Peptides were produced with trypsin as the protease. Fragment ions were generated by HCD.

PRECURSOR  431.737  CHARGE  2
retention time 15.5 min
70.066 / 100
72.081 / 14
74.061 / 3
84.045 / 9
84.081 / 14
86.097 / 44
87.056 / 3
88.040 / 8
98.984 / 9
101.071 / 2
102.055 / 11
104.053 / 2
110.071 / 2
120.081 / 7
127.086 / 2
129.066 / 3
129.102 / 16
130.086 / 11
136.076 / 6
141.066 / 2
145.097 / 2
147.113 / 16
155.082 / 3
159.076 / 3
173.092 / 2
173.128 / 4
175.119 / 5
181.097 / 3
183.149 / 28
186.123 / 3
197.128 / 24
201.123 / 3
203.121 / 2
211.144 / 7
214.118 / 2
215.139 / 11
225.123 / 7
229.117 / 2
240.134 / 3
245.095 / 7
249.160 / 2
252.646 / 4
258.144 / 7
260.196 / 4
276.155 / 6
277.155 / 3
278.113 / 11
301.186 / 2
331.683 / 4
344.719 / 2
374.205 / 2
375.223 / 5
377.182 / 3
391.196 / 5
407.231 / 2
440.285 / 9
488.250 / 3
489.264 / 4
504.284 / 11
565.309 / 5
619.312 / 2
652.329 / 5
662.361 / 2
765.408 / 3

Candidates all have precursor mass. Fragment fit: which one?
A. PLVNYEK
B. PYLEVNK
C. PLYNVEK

Best fit: C

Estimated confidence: firm
Peak identities: 147.113 is y1 | 276.155 is y2 | 375.223 is y3 | 489.264 is y4 | 652.329 is y5 | 765.408 is y6 | 211.144 is b2 | 374.205 is b3 | 488.250 is b4 | 129.102 is y1-H2O | 130.086 is y1-NH3 | 258.144 is y2-H2O | 183.149 is a2 | 186.123 is internal NV-CO | 201.123 is internal VE-CO | 214.118 is internal NV | 229.117 is internal VE | 249.160 is internal LY-CO | 277.155 is internal LY | 278.113 is internal YN | 377.182 is internal YNV | 391.196 is internal LYN | 70.066 is P immonium | 72.081 is V immonium | 84.045 is E-H2O immonium | 84.081 is K-NH3 immonium | 86.097 is L/I immonium | 87.056 is N immonium | 102.055 is E immonium | 136.076 is Y immonium